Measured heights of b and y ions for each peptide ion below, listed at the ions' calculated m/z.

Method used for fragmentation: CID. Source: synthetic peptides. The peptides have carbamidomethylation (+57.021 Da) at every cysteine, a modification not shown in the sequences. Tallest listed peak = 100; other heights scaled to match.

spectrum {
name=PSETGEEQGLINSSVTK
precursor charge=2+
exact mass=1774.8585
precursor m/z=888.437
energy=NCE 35
m/z;intensità (%);assegnazione
248.160;1;y_2
314.135;7;b_3
347.229;5;y_3
415.182;10;b_4
431.256;1;y_8 2+
434.261;12;y_4
472.204;4;b_5
521.293;21;y_5
523.796;1;y_10 2+
588.317;2;y_11 2+
601.246;21;b_6
635.336;84;y_6
681.349;1;y_13 2+
730.289;25;b_7
748.420;71;y_7
796.394;9;y_15 2+
858.348;33;b_8
861.504;26;y_8
915.369;4;b_9
918.525;100;y_9
1028.453;31;b_10
1046.584;50;y_10
1141.537;37;b_11
1175.627;62;y_11
1255.580;11;b_12
1304.669;14;y_12
1342.612;6;b_13
1361.691;45;y_13
1429.644;3;b_14
1462.738;34;y_14
1528.713;9;b_15
1591.781;6;y_15
1629.760;5;b_16
1678.813;3;y_16
}

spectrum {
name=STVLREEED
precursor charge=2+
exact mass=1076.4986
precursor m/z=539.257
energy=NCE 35
m/z;intensità (%);assegnazione
189.087;12;b_2
263.087;13;y_2
279.174;1;b_5 2+
288.155;12;b_3
339.140;1;y_5 2+
343.695;1;b_6 2+
392.130;4;y_3
401.239;13;b_4
408.217;5;b_7 2+
445.217;53;y_7 2+
472.738;100;b_8 2+
495.741;3;y_8 2+
521.173;24;y_4
557.341;24;b_5
677.274;38;y_5
686.383;14;b_6
790.358;59;y_6
815.426;63;b_7
889.426;52;y_7
944.468;32;b_8
990.474;1;y_8
}

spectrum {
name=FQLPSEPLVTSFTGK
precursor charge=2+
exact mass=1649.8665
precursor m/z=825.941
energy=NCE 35
m/z;intensità (%);assegnazione
276.134;18;b_2
305.182;1;y_3
389.218;17;b_3
426.745;1;y_8 2+
452.250;1;y_4
475.271;1;y_9 2+
486.271;1;b_4
539.282;2;y_5
573.303;1;b_5
583.309;1;y_11 2+
631.835;8;y_12 2+
640.330;7;y_6
688.377;37;y_13 2+
702.346;9;b_6
739.398;2;y_7
752.406;1;y_14 2+
852.483;1;y_8
912.483;1;b_8
949.535;21;y_9
1011.551;5;b_9
1078.578;2;y_10
1112.599;1;b_10
1165.610;3;y_11
1199.631;1;b_11
1262.663;100;y_12
1346.699;1;b_12
1375.747;16;y_13
1447.747;1;b_13
1503.805;1;y_14
1504.768;1;b_14
}

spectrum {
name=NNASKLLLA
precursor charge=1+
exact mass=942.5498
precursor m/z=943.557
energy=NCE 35
m/z;intensità (%);assegnazione
300.130;2;b_3
316.223;1;y_3
387.162;3;b_4
429.307;1;y_4
515.257;3;b_5
557.402;2;y_5
628.341;14;b_6
644.434;2;y_6
715.471;2;y_7
741.425;41;b_7
829.514;1;y_8
854.509;100;b_8
}

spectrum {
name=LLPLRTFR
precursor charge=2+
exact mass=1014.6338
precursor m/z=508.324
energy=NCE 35
m/z;intensità (%);assegnazione
175.119;11;y_1
227.175;6;b_2
290.172;1;y_4 2+
322.187;3;y_2
324.228;1;b_3
346.714;1;y_5 2+
347.734;1;b_6 2+
395.240;100;y_6 2+
421.268;1;b_7 2+
423.235;8;y_3
437.312;1;b_4
451.782;12;y_7 2+
579.336;1;y_4
593.413;3;b_5
692.420;2;y_5
694.461;2;b_6
789.473;24;y_6
841.529;17;b_7
902.557;1;y_7
}

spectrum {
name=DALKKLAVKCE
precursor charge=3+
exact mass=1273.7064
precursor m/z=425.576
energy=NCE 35
m/z;intensità (%);assegnazione
148.060;8;y_1
187.071;35;b_2
214.629;1;b_4 2+
278.676;1;b_5 2+
300.155;12;b_3
303.649;11;y_5 2+
308.091;35;y_2
335.218;22;b_6 2+
360.191;31;y_6 2+
370.737;27;b_7 2+
424.239;1;y_7 2+
428.250;2;b_4
436.186;42;y_3
484.319;25;b_9 2+
488.286;100;y_8 2+
535.254;97;y_4
544.828;1;y_9 2+
556.345;40;b_5
564.334;30;b_10 2+
580.347;19;y_10 2+
606.292;84;y_5
669.429;10;b_6
719.376;19;y_6
740.466;2;b_7
839.535;4;b_8
847.471;14;y_7
967.630;1;b_9
975.566;1;y_8
}

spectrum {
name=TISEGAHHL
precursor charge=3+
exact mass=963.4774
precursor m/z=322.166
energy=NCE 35
m/z;intensità (%);assegnazione
132.102;1;y_1
203.614;1;y_3 2+
215.139;12;b_2
239.132;1;y_4 2+
267.643;2;y_5 2+
269.161;1;y_2
302.171;1;b_3
332.164;1;y_6 2+
348.669;1;b_7 2+
375.680;100;y_7 2+
406.220;1;y_3
417.199;1;b_8 2+
431.214;1;b_4
432.222;5;y_8 2+
477.257;1;y_4
488.235;1;b_5
534.278;3;y_5
559.272;1;b_6
663.321;1;y_6
696.331;1;b_7
750.353;1;y_7
}

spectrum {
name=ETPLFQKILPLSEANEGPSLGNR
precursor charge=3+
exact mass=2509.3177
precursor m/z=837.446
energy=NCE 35
m/z;intensità (%);assegnazione
273.653;1;y_5 2+
289.162;2;y_2
322.180;2;y_6 2+
328.150;1;b_3
346.183;27;y_3
350.690;1;y_7 2+
415.212;2;y_8 2+
441.234;4;b_4
459.267;11;y_4
472.233;3;y_9 2+
479.274;1;b_8 2+
507.752;4;y_10 2+
535.816;4;b_9 2+
546.299;4;y_5
572.273;3;y_11 2+
584.342;4;b_10 2+
588.303;5;b_5
615.789;4;y_12 2+
640.884;4;b_11 2+
643.352;64;y_6
672.331;4;y_13 2+
684.400;5;b_12 2+
700.374;100;y_7
716.361;7;b_6
720.857;90;y_14 2+
748.922;16;b_13 2+
777.400;10;y_15 2+
784.440;40;b_14 2+
829.416;18;y_8
841.462;5;b_15 2+
844.456;2;b_7
897.989;19;y_17 2+
905.983;81;b_16 2+
934.494;50;b_17 2+
943.459;43;y_9
957.540;10;b_8
962.018;4;y_18 2+
983.020;1;b_18 2+
1014.496;15;y_10
1026.536;11;b_19 2+
1035.553;12;y_19 2+
1070.625;56;b_9
1083.078;39;b_20 2+
1092.095;5;y_20 2+
1111.589;5;b_21 2+
1140.621;16;y_21 2+
1143.539;7;y_11
1167.677;1;b_10
1168.610;6;b_22 2+
1230.571;7;y_12
1280.761;5;b_11
1343.655;1;y_13
1367.793;1;b_12
1440.708;5;y_14
1496.836;1;b_13
1553.792;1;y_15
1567.873;2;b_14
1666.876;1;y_16
1681.916;1;b_15
1794.971;1;y_17
1867.980;1;b_17
}

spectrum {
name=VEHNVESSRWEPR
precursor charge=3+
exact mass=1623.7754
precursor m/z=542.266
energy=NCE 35
m/z;intensità (%);assegnazione
175.119;4;y_1
183.592;1;b_3 2+
201.111;7;y_3 2+
229.118;5;b_2
272.172;63;y_2
290.148;1;b_5 2+
294.150;2;y_4 2+
354.669;1;b_6 2+
366.177;9;b_3
372.201;1;y_5 2+
398.185;1;b_7 2+
401.214;1;y_3
415.717;1;y_6 2+
459.233;17;y_7 2+
480.220;6;b_4
519.752;4;b_9 2+
573.289;16;y_9 2+
579.289;6;b_5
587.294;4;y_4
612.791;7;b_10 2+
630.310;57;y_10 2+
677.313;100;b_11 2+
698.839;94;y_11 2+
708.331;6;b_6
725.839;2;b_12 2+
743.395;1;y_5
763.361;13;y_12 2+
795.363;1;b_7
830.427;1;y_6
882.395;1;b_8
917.459;1;y_7
1038.496;1;b_9
1046.501;1;y_8
1145.570;1;y_9
1224.576;1;b_10
1353.618;1;b_11
}

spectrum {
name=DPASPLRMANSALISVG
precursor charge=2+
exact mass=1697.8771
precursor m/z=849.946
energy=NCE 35
m/z;intensità (%);assegnazione
262.140;1;y_3
284.124;1;b_3
371.156;1;b_4
375.224;3;y_4
434.721;1;b_8 2+
468.209;1;b_5
470.239;1;b_9 2+
488.308;2;y_5
527.261;1;b_10 2+
559.345;1;y_6
570.777;2;b_11 2+
581.293;1;b_6
606.296;9;b_12 2+
616.345;1;y_12 2+
646.377;7;y_7
662.838;48;b_13 2+
708.387;3;y_14 2+
719.380;100;b_14 2+
737.394;10;b_7
743.906;4;y_15 2+
760.420;3;y_8
762.896;43;b_15 2+
792.432;5;y_16 2+
812.430;64;b_16 2+
831.457;28;y_9
868.435;1;b_8
939.472;5;b_9
962.498;1;y_10
1053.515;3;b_10
1118.599;1;y_11
1140.547;4;b_11
1211.584;5;b_12
1231.683;1;y_12
1324.668;13;b_13
1328.735;2;y_13
1415.767;1;y_14
1437.752;7;b_14
1486.805;1;y_15
1524.784;1;b_15
}

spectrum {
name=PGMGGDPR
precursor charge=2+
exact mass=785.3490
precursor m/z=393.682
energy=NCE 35
m/z;intensità (%);assegnazione
155.081;1;b_2
175.119;1;y_1
251.124;1;y_5 2+
272.172;100;y_2
286.122;1;b_3
316.645;1;y_6 2+
343.143;1;b_4
345.155;1;y_7 2+
387.199;2;y_3
400.165;1;b_5
444.220;1;y_4
501.242;1;y_5
515.192;98;b_6
612.245;1;b_7
632.282;1;y_6
689.304;1;y_7
}

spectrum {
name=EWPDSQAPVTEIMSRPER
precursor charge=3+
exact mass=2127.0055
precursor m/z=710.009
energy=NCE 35
m/z;intensità (%);assegnazione
279.161;1;y_4 2+
316.129;5;b_2
388.198;1;y_6 2+
401.214;2;y_3
413.182;1;b_3
509.261;1;y_8 2+
528.209;1;b_4
557.315;1;y_4
609.319;1;y_10 2+
615.241;1;b_5
644.347;2;y_5
657.845;9;y_11 2+
693.364;34;y_12 2+
743.299;1;b_6
757.393;12;y_13 2+
775.388;2;y_6
800.909;6;y_14 2+
814.337;3;b_7
864.406;2;b_15 2+
906.949;100;y_16 2+
911.389;1;b_8
912.933;4;b_16 2+
977.454;1;b_17 2+
999.989;1;y_17 2+
1010.458;1;b_9
1017.515;1;y_8
1111.505;1;b_10
1118.562;1;y_9
1217.631;1;y_10
1240.548;1;b_11
1314.683;1;y_11
1484.673;1;b_13
}

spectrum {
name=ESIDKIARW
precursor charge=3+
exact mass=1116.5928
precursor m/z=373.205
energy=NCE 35
m/z;intensità (%);assegnazione
205.097;2;y_1
216.621;6;y_3 2+
217.082;6;b_2
273.163;6;y_4 2+
287.148;1;b_5 2+
330.166;1;b_3
337.211;22;y_5 2+
343.690;1;b_6 2+
361.198;40;y_2
394.724;54;y_6 2+
432.235;100;y_3
445.193;1;b_4
451.266;7;y_7 2+
457.259;1;b_8 2+
494.782;1;y_8 2+
545.319;3;y_4
573.288;1;b_5
673.414;1;y_5
686.372;1;b_6
788.441;1;y_6
}

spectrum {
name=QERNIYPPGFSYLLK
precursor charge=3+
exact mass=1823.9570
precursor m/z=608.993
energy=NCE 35
m/z;intensità (%);assegnazione
258.108;1;b_2
260.197;1;y_2
264.630;1;b_4 2+
268.676;1;y_4 2+
312.192;2;y_5 2+
321.172;4;b_5 2+
373.281;1;y_3
385.726;1;y_6 2+
402.704;29;b_6 2+
414.210;1;b_3
414.237;1;y_7 2+
451.230;22;b_7 2+
462.763;1;y_8 2+
499.756;2;b_8 2+
511.289;100;y_9 2+
528.253;2;b_4
528.267;2;b_9 2+
592.821;10;y_10 2+
623.376;3;y_5
641.337;12;b_5
706.385;1;y_12 2+
770.445;4;y_6
804.400;58;b_6
827.466;2;y_7
839.933;1;b_14 2+
848.956;1;y_14 2+
901.453;1;b_7
924.519;21;y_8
998.505;1;b_8
1021.572;34;y_9
1055.527;1;b_9
1184.635;1;y_10
}